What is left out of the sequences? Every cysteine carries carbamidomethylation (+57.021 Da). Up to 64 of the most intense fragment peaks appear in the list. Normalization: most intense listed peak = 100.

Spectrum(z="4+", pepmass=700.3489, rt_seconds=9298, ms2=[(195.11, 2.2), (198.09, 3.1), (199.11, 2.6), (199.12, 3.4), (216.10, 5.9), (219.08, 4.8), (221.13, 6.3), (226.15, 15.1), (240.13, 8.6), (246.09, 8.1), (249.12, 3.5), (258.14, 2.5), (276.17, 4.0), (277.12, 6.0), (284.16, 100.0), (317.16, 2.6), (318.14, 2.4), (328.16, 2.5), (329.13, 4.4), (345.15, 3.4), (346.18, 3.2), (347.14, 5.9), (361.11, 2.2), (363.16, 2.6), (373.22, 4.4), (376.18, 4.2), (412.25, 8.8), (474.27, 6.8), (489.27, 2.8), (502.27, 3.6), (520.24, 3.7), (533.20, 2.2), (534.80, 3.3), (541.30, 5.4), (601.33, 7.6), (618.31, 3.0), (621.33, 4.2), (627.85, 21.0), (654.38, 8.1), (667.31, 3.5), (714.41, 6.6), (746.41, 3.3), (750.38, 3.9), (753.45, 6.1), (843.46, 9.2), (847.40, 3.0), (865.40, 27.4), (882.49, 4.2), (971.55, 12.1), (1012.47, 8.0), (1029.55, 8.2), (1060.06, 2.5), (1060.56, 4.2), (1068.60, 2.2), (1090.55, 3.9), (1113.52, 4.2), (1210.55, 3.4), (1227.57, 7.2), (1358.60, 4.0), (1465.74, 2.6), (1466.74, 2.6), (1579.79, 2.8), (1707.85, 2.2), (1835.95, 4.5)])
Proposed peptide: ADMNTFPTFKFEDPKFEVIEKPPA
Estimated probability: 90%
Formula: C131H192N28O38S
Mass error: -0.3 ppm
Cleavages seen: 10 of 23
Precursor neutral mass: 2797.366 Da
Fragment assignments: 284.16 = y3 | 328.16 = int. TFP-H2O | 329.13 = int. MNT-H2O | 345.15 = int. NTF-H2O | 346.18 = int. TFP | 347.14 = int. MNT | 361.11 = int. DMN | 363.16 = int. NTF | 373.22 = int. PKF | 376.18 = int. FEV | 412.25 = y4 | 474.27 = int. PTFK | 489.27 = int. FEVI | 520.24 = int. KFED | 533.20 = b5 | 541.30 = y5 | 601.33 = int. PKFEV | 621.33 = int. PTFKF | 627.85 = y11++ | 654.38 = y6 | 714.41 = int. PKFEVI | 750.38 = int. PTFKFE | 753.45 = y7 | 882.49 = y8 | 1029.55 = y9 | 1060.06 = y18++ | 1060.56 = y18++ M+1

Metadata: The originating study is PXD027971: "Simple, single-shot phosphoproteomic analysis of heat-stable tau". Species listed for the study: Macaca mulatta and Rattus norvegicus. Proteolysis was carried out with trypsin. MS used: Q Exactive.